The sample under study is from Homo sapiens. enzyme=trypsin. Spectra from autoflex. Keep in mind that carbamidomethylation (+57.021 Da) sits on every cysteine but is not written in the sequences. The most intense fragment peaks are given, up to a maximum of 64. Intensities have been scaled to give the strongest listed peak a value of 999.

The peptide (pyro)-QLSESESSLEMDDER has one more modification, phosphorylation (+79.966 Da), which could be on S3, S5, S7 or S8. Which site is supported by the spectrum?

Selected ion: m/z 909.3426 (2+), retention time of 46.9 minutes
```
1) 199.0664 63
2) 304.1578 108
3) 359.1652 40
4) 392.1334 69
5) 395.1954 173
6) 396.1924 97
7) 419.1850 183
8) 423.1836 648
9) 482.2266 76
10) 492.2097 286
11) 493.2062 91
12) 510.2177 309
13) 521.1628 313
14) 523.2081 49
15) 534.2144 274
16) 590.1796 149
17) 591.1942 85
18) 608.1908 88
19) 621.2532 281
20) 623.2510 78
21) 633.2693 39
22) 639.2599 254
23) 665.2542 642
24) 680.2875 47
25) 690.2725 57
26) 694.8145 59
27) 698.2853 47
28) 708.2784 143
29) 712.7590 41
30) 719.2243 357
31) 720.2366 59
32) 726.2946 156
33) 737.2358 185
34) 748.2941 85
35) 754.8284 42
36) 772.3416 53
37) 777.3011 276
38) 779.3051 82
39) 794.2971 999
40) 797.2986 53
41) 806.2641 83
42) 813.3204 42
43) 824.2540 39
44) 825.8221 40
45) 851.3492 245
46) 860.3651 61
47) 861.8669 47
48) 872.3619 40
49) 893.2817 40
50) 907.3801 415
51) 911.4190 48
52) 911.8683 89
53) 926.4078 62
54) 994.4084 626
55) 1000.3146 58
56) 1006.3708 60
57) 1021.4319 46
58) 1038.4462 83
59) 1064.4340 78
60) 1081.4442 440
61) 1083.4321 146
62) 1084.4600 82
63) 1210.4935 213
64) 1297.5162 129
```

The modification lies on S3, hence (pyro)-QLS(ph)ESESSLEMDDER. Take b4 at 521.1628 and y11 at 1297.5162: this evidence fits S3 and not S5. ion(s): b4 at 521.1628, y9 at 1081.4442 and y10 at 1210.4935 | fits: S3 | does not fit: S7. Modification at S3 explains b4 at 521.1628, y8 at 994.4084 and y9 at 1081.4442; modification at S8 does not.

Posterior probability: 99%
Peak assignments: y2 304.1578 | y3 419.1850 | y4 534.2144 | y5 665.2542 | y6 794.2971 | y7 907.3801 | y8 994.4084 | y9 1081.4442 | y10 1210.4935 | y11 1297.5162 | b4 521.1628 | b5 608.1908 | b6 737.2358 | y13-H3PO4^2 748.2941 | b4-H3PO4 423.1836 | b5-H3PO4 510.2177 | b5-H2O 590.1796 | b6-H3PO4 639.2599 | b6-H2O 719.2243 | b7-H3PO4 726.2946 | b7-H2O 806.2641 | b8-H3PO4 813.3204 | b8-H2O 893.2817 | b9-H3PO4 926.4078 | b9-H2O 1006.3708